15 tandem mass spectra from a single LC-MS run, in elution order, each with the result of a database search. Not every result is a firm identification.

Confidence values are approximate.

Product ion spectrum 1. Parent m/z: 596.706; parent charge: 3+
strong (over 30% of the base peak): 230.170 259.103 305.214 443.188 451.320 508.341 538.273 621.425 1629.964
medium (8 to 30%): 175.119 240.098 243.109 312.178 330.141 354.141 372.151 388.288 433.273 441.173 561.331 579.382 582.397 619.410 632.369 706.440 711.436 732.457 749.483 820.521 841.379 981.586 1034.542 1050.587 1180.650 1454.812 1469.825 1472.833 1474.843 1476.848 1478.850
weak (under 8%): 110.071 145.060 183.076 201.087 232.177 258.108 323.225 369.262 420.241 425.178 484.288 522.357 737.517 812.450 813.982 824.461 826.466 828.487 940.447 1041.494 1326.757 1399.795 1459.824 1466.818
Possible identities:
#1 [TMTpro]-K[TMTpro]EDVSPAK[TMTpro] at M+2 (0.75)
Measured neutral mass: 1787.096 Da (M+2 peak)
Ions assigned: {"305.214": "cleaved tag", "369.262": "b1(2+)", "451.320": "y1", "522.357": "y2", "619.410": "y3", "706.440": "y4", "737.517": "b1", "981.586": "b3"}

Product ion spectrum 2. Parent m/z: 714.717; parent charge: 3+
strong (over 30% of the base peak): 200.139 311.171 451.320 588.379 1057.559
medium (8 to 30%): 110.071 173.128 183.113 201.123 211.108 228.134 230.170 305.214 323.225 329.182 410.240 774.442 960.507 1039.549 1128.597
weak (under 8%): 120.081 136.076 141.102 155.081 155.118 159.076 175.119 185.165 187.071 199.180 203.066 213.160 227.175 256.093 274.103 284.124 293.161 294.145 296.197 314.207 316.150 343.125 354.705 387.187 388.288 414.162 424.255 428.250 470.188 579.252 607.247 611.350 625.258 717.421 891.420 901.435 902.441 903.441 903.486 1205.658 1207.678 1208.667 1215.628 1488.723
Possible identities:
#1 NLTVILSDASAPGEGEHK[TMTpro] (0.99)
Protein: 5'-3' exoribonuclease 2 (Xrn2, Q9DBR1) | Measured neutral mass: 2141.129 Da
Ions assigned: {"110.071": "imm. H", "155.081": "internal-PG", "159.076": "internal-AS", "173.128": "internal-TV-28", "183.113": "internal-TV-18", "185.165": "internal-VI-28", "187.071": "internal-DA", "199.180": "internal-IL-28", "200.139": "a2", "201.123": "internal-TV", "203.066": "internal-SD", "211.108": "b2-17", "213.160": "internal-VI", "227.175": "internal-IL", "228.134": "b2", "256.093": "internal-SDA-18", "274.103": "internal-SDA", "284.124": "internal-PGE", "296.197": "internal-LTV-18", "305.214": "cleaved tag", "311.171": "b3-18", "314.207": "internal-LTV", "316.150": "internal-LSD", "329.182": "b3", "387.187": "internal-LSDA", "410.240": "b4-18", "428.250": "b4", "451.320": "y1", "470.188": "internal-PGEGE", "588.379": "y2", "607.247": "internal-PGEGEH", "717.421": "y3", "774.442": "y4", "903.486": "y5", "960.507": "y6", "1039.549": "y7-18", "1057.559": "y7", "1128.597": "y8", "1215.628": "y9", "1488.723": "y12"}

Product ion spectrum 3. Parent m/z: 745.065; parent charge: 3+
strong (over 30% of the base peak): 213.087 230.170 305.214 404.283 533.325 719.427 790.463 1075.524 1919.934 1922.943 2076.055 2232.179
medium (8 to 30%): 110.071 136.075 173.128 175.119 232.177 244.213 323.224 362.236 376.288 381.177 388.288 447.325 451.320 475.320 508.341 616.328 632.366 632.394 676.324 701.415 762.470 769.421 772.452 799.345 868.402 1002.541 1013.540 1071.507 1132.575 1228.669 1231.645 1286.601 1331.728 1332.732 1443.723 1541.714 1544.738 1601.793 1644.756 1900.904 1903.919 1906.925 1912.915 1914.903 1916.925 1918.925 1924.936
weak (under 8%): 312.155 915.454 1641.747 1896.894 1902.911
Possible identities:
#1 [TMTpro]-VEVSAPDVSIEGSEGK[TMTpro] and a sodium ion in place of a proton (+21.982 Da), position not fixed by the fragments (0.90)
Protein: AHNAK nucleoprotein (Ahnak, E9Q616) | Measured neutral mass: 2232.173 Da
Ions assigned: {"305.214": "cleaved tag", "312.155": "internal-PDV", "376.288": "a1", "404.283": "b1", "451.320": "y1", "508.341": "y2", "533.325": "b2", "616.328": "y9(2+)", "632.394": "b3", "701.415": "b4-18", "719.427": "b4", "762.470": "a5", "772.452": "b5-18", "790.463": "b5", "915.454": "y15(2+)", "1002.541": "b7", "1132.575": "y8", "1231.645": "y9", "1443.723": "y11", "1601.793": "y13"}

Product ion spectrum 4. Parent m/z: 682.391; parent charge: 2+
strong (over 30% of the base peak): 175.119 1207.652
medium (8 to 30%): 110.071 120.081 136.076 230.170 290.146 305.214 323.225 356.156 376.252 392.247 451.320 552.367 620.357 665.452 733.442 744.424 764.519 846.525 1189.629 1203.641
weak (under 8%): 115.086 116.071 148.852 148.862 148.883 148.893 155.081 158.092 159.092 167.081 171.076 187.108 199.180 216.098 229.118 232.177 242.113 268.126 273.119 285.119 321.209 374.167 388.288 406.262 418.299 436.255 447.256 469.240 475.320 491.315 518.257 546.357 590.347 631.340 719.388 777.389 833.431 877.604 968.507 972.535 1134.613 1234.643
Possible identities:
#1 [TMTpro]-SVELLVEDR (0.99)
Protein: Filamin-B (Flnb, Q80X90) | Measured neutral mass: 1362.767 Da
Ions assigned: {"158.092": "y1-17", "175.119": "y1", "273.119": "y2-17", "290.146": "y2", "305.214": "cleaved tag", "392.247": "b1", "491.315": "b2", "518.257": "y4", "620.357": "b3", "631.340": "y5", "733.442": "b4", "744.424": "y6", "846.525": "b5", "972.535": "y8"}

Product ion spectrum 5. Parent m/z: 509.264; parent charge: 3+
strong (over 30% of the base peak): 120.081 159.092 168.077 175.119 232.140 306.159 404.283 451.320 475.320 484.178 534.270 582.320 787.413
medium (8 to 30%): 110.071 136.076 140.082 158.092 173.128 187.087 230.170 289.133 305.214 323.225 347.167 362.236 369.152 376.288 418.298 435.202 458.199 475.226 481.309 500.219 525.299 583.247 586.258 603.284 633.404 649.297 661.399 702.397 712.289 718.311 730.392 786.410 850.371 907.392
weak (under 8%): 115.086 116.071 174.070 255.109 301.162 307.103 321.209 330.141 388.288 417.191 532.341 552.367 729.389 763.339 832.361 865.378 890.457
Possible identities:
#1 [TMTpro]-VAWFDQQN[Deamidated]GR (0.99)
Protein: H1.10 linker histone (H1f10, A0A991ENW0) | Measured neutral mass: 1524.770 Da
Ions assigned: {"120.081": "imm. F", "158.092": "y1-17", "159.092": "imm. W", "175.119": "y1", "232.140": "y2", "289.133": "y7(3+)", "305.214": "cleaved tag", "330.141": "y3-17", "347.167": "y3", "376.288": "a1", "404.283": "b1", "458.199": "y4-17", "475.226": "y4", "475.320": "b2", "586.258": "y5-17", "603.284": "y5", "633.404": "a3", "661.399": "b3", "718.311": "y6", "865.378": "y7"}

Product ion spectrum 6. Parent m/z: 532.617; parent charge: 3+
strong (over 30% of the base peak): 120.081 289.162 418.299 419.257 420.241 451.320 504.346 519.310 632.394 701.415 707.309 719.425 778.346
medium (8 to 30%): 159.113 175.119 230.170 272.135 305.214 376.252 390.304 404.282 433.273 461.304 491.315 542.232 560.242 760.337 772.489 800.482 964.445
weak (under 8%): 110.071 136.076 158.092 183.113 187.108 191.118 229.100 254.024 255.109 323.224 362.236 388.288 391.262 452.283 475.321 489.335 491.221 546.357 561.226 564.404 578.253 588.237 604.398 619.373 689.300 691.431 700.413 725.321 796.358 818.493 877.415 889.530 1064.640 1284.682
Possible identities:
#1 [TMTpro]-DVLSVAFS[Dehydrated]SDNR (0.75)
#2 [TMTpro]-DVLSVAFSS[Dehydrated]DNR (0.05)
Protein: Small ribosomal subunit protein RACK1 (Rack1, P68040) | Measured neutral mass: 1594.829 Da
Ions assigned under the best match: {"120.081": "imm. F", "158.092": "y1-17", "159.113": "internal-SV-28", "175.119": "y1", "187.108": "internal-SV", "272.135": "y2-17", "289.162": "y2", "305.214": "cleaved tag", "420.241": "b1", "491.221": "y4", "491.315": "a2", "519.310": "b2", "542.232": "y5-18", "560.242": "y5", "604.398": "a3", "632.394": "b3", "689.300": "y6-18", "691.431": "a4", "701.415": "b4-18", "707.309": "y6", "719.425": "b4", "760.337": "y7-18", "778.346": "y7", "800.482": "b5-18", "818.493": "b5", "877.415": "y8", "889.530": "b6", "964.445": "y9"}

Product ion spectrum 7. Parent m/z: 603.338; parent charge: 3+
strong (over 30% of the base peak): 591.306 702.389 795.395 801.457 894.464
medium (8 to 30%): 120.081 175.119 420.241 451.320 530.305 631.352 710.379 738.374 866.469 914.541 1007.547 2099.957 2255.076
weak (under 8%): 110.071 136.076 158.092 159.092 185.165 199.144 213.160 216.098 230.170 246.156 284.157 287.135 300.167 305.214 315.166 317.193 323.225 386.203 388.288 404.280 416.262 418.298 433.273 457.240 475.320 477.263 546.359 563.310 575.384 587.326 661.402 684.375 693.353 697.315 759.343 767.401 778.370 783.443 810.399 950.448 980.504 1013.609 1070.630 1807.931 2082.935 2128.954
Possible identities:
#1 [TMTpro]-N[Deamidated]GNFGVLVATNVAAR (0.99)
Protein: Nucleolar RNA helicase 2 (Ddx21, Q9JIK5) | Measured neutral mass: 1806.992 Da
Ions assigned: {"120.081": "imm. F", "158.092": "y1-17", "175.119": "y1", "185.165": "internal-VL-28", "213.160": "internal-VL", "216.098": "internal-TN", "246.156": "y2", "287.135": "internal-ATN", "300.167": "y3-17", "305.214": "cleaved tag", "315.166": "internal-TNV", "317.193": "y3", "386.203": "internal-VATN", "416.262": "y4", "420.241": "b1", "477.263": "b2", "530.305": "y5", "563.310": "a3", "591.306": "b3", "631.352": "y6", "684.375": "y7-18", "702.389": "y7", "710.379": "a4", "738.374": "b4", "767.401": "a5", "778.370": "b5-17", "783.443": "y8-18", "795.395": "b5", "801.457": "y8", "866.469": "a6", "894.464": "b6", "914.541": "y9", "1007.547": "b7", "1013.609": "y10", "1070.630": "y11"}

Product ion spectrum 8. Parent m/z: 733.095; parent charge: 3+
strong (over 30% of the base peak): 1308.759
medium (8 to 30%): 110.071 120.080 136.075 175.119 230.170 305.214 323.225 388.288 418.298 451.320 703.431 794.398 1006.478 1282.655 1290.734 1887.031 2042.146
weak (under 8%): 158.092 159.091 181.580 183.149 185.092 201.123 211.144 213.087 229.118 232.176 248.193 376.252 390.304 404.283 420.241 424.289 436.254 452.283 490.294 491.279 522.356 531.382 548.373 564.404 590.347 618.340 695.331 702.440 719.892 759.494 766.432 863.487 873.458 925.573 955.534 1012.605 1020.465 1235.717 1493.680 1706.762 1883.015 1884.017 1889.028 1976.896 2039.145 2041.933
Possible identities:
#1 [TMTpro]-LLLDK[TMTpro]PDVVNC[Carbamidomethyl]FR (0.99)
Protein: Torsin-4A (Tor4a, Q8BH02) | Measured neutral mass: 2196.263 Da
Ions assigned: {"120.080": "imm. F", "158.092": "y1-17", "175.119": "y1", "305.214": "cleaved tag", "390.304": "a1", "418.298": "b1", "531.382": "b2", "695.331": "y5", "702.440": "b7(2+)", "719.892": "y9(2+)", "759.494": "b4", "794.398": "y6", "1006.478": "y8"}

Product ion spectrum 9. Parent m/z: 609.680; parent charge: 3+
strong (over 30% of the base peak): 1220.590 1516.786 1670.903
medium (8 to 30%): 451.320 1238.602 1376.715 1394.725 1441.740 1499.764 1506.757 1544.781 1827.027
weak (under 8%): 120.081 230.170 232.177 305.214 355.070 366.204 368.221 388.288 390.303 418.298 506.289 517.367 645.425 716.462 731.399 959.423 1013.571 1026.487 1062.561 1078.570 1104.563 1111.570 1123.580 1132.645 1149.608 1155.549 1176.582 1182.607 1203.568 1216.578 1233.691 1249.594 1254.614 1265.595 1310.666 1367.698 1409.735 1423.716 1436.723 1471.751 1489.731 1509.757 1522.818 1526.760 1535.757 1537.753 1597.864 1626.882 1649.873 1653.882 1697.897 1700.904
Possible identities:
#1 [TMTpro]-LVQAFQFTDK[TMTpro] with a sodium ion in place of a proton (+21.982 Da); the site is not settled (0.40)
Measured neutral mass: 1826.018 Da
Ions assigned: {"120.081": "imm. F", "305.214": "cleaved tag", "390.303": "a1", "418.298": "b1", "451.320": "y1", "517.367": "b2", "645.425": "b3", "716.462": "b4", "1111.570": "y6", "1182.607": "y7", "1310.666": "y8", "1376.715": "b9", "1409.735": "y9", "1827.027": "p"}

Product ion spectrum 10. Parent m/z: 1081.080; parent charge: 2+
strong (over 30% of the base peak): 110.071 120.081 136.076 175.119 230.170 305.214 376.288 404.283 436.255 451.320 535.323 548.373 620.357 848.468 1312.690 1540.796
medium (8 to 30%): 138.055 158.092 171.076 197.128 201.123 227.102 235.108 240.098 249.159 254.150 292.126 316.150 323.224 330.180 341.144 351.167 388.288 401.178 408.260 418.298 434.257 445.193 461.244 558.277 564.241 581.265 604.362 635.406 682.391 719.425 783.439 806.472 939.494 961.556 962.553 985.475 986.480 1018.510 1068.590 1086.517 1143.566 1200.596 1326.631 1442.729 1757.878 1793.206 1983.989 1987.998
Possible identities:
#1 [TMTpro]-VTDVELITGLSFYQDR at M+1 (0.99)
Protein: Ectonucleotide pyrophosphatase/phosphodiesterase family member 1 (Enpp1, P06802) | Measured neutral mass: 2160.145 Da (M+1 peak)
Ions assigned: {"120.081": "imm. F", "136.076": "imm. Y", "158.092": "y1-17", "175.119": "y1", "305.214": "cleaved tag", "316.150": "internal-TDV", "376.288": "a1", "401.178": "y3-17", "404.283": "b1", "445.193": "internal-TDVE", "564.241": "y4-17", "581.265": "y4", "620.357": "b3", "719.425": "b4", "848.468": "b5", "961.556": "b6", "962.553": "b6 M+1", "985.475": "y8", "986.480": "y8 M+1", "1086.517": "y9", "1312.690": "y11", "1540.796": "y13"}

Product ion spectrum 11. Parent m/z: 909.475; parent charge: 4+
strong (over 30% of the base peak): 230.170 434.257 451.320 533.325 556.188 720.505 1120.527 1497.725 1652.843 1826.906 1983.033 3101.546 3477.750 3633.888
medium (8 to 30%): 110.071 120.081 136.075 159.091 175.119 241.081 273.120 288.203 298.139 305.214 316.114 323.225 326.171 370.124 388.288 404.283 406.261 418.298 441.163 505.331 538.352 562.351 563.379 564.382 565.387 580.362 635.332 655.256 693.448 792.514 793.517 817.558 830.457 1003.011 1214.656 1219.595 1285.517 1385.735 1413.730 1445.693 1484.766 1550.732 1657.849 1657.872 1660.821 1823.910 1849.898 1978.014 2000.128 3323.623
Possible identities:
#1 [TMTpro]-EVPAESVTVWIDPLDATQEYTEDLRK[TMTpro] with a sodium ion in place of a proton (+21.982 Da) (unlocalised) (0.40)
Measured neutral mass: 3633.871 Da
Ions assigned: {"136.075": "imm. Y", "159.091": "imm. W", "298.139": "internal-PAE", "305.214": "cleaved tag", "326.171": "internal-PLD", "406.261": "a1", "434.257": "b1", "451.320": "y1", "505.331": "a2", "533.325": "b2", "720.505": "y3", "830.457": "b5", "1652.843": "b12", "1657.872": "y11", "1978.014": "b15", "1983.033": "y14"}

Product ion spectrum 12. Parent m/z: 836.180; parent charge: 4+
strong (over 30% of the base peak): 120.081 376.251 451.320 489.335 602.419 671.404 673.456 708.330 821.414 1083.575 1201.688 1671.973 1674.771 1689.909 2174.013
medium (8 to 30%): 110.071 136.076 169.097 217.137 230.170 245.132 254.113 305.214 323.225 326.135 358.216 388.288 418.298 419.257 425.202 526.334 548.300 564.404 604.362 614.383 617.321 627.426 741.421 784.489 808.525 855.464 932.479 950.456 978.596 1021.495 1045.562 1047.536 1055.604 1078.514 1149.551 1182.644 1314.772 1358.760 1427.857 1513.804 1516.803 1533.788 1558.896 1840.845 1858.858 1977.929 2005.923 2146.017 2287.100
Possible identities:
#1 [TMTpro]-NEC[Carbamidomethyl]LEAGALFQDPSFPALPSSLGYK[TMTpro] and a sodium ion in place of a proton (+21.982 Da), position not fixed by the fragments (0.90)
Protein: Calpain-2 catalytic subunit (Capn2, O08529) | Measured neutral mass: 3340.691 Da
Ions assigned: {"120.081": "imm. F", "136.076": "imm. Y", "305.214": "cleaved tag", "419.257": "b1", "451.320": "y1", "548.300": "b2", "614.383": "y2", "671.404": "y3", "708.330": "b3", "784.489": "y4", "821.414": "b4", "950.456": "b5", "1021.495": "b6", "1055.604": "y7", "1078.514": "b7", "1149.551": "b8", "1674.771": "b12", "1840.845": "b14-18", "1858.858": "b14", "1977.929": "a15", "2005.923": "b15", "2146.017": "a17", "2174.013": "b17", "2287.100": "b18"}

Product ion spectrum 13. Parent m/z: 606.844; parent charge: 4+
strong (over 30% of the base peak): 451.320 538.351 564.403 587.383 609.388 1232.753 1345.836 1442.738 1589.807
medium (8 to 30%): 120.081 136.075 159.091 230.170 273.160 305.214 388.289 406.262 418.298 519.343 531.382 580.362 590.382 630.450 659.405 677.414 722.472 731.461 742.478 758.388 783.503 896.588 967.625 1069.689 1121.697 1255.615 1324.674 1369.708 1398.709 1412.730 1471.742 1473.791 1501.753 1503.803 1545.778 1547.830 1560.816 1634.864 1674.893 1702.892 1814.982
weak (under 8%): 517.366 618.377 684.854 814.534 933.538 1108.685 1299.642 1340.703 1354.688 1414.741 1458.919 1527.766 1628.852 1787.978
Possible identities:
#1 [TMTpro]-TLASLSPETSLFIIASK[TMTpro] with a calcium ion in place of two protons (+37.947 Da) (unlocalised) (0.90)
Measured neutral mass: 2423.347 Da
Ions assigned: {"120.081": "imm. F", "305.214": "cleaved tag", "406.262": "b1", "451.320": "y1", "519.343": "b2", "538.351": "y2", "590.382": "b3", "609.388": "y3", "659.405": "b4-18", "677.414": "b4", "722.472": "y4", "1414.741": "a11", "1442.738": "b11", "1547.830": "y11", "1589.807": "b12", "1634.864": "y12", "1674.893": "a13", "1702.892": "b13"}

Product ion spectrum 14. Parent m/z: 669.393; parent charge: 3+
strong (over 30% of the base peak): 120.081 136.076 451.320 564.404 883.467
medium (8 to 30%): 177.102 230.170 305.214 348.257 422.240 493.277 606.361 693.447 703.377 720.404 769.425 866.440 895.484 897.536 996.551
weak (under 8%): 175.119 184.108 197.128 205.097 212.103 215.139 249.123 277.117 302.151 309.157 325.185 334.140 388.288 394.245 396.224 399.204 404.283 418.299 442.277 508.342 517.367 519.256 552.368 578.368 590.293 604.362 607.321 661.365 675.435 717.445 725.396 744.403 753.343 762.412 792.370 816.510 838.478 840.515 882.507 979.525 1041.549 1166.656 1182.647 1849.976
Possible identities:
#1 NPPNLALYLLGFELK[TMTpro] (0.98)
Protein: MKIAA0225 protein (Nup205, Q6ZQG1) | Measured neutral mass: 2005.157 Da
Ions assigned: {"120.081": "imm. F", "136.076": "imm. Y", "177.102": "internal-GF-28", "184.108": "a2", "205.097": "internal-GF", "212.103": "b2", "249.123": "internal-FE-28", "277.117": "internal-FE", "305.214": "cleaved tag", "309.157": "b3", "325.185": "internal-PNL", "334.140": "internal-GFE", "396.224": "internal-PNLA", "422.240": "internal-PPNL", "451.320": "y1", "493.277": "internal-PPNLA", "519.256": "b5-17", "564.404": "y2", "590.293": "b6-17", "606.361": "internal-PPNLAL", "607.321": "b6", "675.435": "y3-18", "693.447": "y3", "703.377": "b7-17", "720.404": "b7", "840.515": "y4", "866.440": "b8-17", "883.467": "b8", "897.536": "y5", "979.525": "b9-17", "996.551": "b9", "1166.656": "b11"}

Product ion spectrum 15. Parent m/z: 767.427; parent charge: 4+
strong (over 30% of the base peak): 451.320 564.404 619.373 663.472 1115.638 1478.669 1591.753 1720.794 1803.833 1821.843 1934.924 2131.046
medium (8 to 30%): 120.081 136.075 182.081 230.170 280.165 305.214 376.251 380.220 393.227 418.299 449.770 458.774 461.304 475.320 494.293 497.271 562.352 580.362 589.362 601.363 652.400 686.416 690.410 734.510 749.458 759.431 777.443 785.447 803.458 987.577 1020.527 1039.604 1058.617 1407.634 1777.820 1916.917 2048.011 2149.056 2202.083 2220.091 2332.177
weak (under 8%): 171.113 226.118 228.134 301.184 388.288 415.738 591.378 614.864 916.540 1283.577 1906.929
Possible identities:
#1 [TMTpro]-AVSGASAGDYSDAIETLLTAIAVIK[TMTpro], carrying a sodium ion in place of a proton (+21.982 Da) at an undetermined site (0.90)
Protein: Cleavage and polyadenylation specificity factor subunit 7 (Cpsf7, Q8BTV2) | Measured neutral mass: 3065.679 Da
Ions assigned: {"136.075": "imm. Y", "171.113": "internal-AV", "305.214": "cleaved tag", "376.251": "b1", "451.320": "y1", "475.320": "b2", "562.352": "b3", "564.404": "y2", "591.378": "a4", "601.363": "b4-18", "619.373": "b4", "663.472": "y3", "690.410": "b5", "734.510": "y4", "759.431": "b6-18", "777.443": "b6", "1020.527": "b9", "1407.634": "b12", "1478.669": "b13", "1591.753": "b14", "1720.794": "b15", "1803.833": "b16-18", "1821.843": "b16", "1906.929": "a17", "1916.917": "b17-18", "1934.924": "b17", "2048.011": "b18", "2131.046": "b19-18", "2149.056": "b19", "2202.083": "b20-18", "2220.091": "b20"}

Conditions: Species: Mus musculus. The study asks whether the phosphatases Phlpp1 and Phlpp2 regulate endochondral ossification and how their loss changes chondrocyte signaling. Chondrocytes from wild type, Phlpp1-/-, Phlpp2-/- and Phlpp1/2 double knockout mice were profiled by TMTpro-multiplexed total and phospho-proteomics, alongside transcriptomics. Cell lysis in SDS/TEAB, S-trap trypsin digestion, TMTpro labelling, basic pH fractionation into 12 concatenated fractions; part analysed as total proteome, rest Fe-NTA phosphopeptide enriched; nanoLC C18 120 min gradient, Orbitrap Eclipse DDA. Sample conditions: material: chondrocytes; extract: total protein (unenriched); fraction: 07. Proteolysis was carried out with trypsin.